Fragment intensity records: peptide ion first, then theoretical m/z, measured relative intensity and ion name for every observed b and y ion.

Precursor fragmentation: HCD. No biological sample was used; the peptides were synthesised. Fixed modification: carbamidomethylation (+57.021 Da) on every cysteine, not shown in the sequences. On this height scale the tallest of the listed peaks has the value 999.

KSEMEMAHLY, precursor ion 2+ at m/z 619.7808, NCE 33
182.081 <150> y(1)+
216.134 <60> b(2)+
295.165 <240> y(2)+
432.224 <300> y(3)+
472.702 <789> b(8)++
503.261 <60> y(4)+
529.244 <150> b(9)++
605.260 <70> b(5)+
634.302 <80> y(5)+
736.300 <110> b(6)+
763.344 <60> y(6)+
807.338 <999> b(7)+
894.385 <110> y(7)+
944.396 <440> b(8)+
1023.427 <90> y(8)+
1110.459 <400> y(9)+

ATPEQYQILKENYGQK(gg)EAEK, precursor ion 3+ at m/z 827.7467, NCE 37
147.113 <440> y(1)+
173.092 <569> b(2)+
276.155 <260> y(2)+
347.193 <450> y(3)+
476.235 <420> y(4)+
718.373 <440> y(5)+
719.352 <519> y(11)++
846.432 <380> y(6)+
903.453 <999> y(7)+
977.997 <180> y(15)++
1042.026 <200> y(16)++
1066.516 <519> y(8)+
1155.074 <170> y(18)++
1180.559 <400> y(9)+
1309.602 <649> y(10)+
1437.697 <529> y(11)+
1550.781 <240> y(12)+

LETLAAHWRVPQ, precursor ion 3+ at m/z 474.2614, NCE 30
147.076 <220> y(1)+
243.134 <360> b(2)+
244.129 <569> y(2)+
343.198 <70> y(3)+
344.182 <60> b(3)+
411.722 <400> y(6)++
447.241 <200> y(7)++
482.759 <340> y(8)++
499.299 <180> y(4)+
539.301 <240> y(9)++
539.793 <130> b(9)++
589.825 <999> y(10)++
654.346 <519> y(11)++
685.378 <490> y(5)+
822.437 <310> y(6)+
893.474 <180> y(7)+
964.511 <220> y(8)+
1077.595 <20> y(9)+

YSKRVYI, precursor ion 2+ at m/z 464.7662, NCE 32
132.102 <140> y(1)+
251.103 <70> b(2)+
295.165 <100> y(2)+
317.687 <50> b(5)++
339.719 <40> y(5)++
383.235 <210> y(6)++
399.219 <110> b(6)++
535.299 <110> b(4)+
550.335 <140> y(4)+
634.367 <260> b(5)+
678.430 <450> y(5)+
765.462 <999> y(6)+
797.430 <110> b(6)+

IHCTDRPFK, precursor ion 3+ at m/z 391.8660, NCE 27
147.113 <117> y(1)+
251.150 <285> b(2)+
274.171 <78> y(4)++
294.181 <13> y(2)+
382.208 <52> y(6)++
391.234 <65> y(3)+
411.181 <26> b(3)+
440.708 <39> b(7)++
462.224 <597> y(7)++
514.243 <65> b(8)++
530.753 <999> y(8)++
547.335 <65> y(4)+
662.362 <78> y(5)+
763.410 <169> y(6)+
923.440 <182> y(7)+

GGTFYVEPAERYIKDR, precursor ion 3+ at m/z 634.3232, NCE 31
175.119 <180> y(1)+
216.098 <120> b(3)+
363.166 <30> b(4)+
425.748 <20> y(6)++
526.230 <20> b(5)+
574.315 <440> y(9)++
625.298 <20> b(6)+
638.836 <350> y(10)++
688.370 <819> y(11)++
694.388 <20> y(5)+
769.902 <999> y(12)++
843.436 <230> y(13)++
893.960 <10> y(14)++

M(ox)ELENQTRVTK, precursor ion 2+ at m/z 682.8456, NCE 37
147.113 <230> y(1)+
248.160 <280> y(2)+
277.085 <849> b(2)+
347.229 <100> y(3)+
390.169 <579> b(3)+
423.743 <60> y(7)++
488.265 <70> y(8)++
503.330 <170> y(4)+
509.735 <60> b(8)++
519.212 <40> b(4)+
544.807 <180> y(9)++
604.378 <340> y(5)+
609.328 <60> y(10)++
732.436 <300> y(6)+
761.313 <10> b(6)+
846.479 <939> y(7)+
975.522 <999> y(8)+
1018.462 <50> b(8)+
1088.606 <689> y(9)+
1117.531 <20> b(9)+
1217.648 <140> y(10)+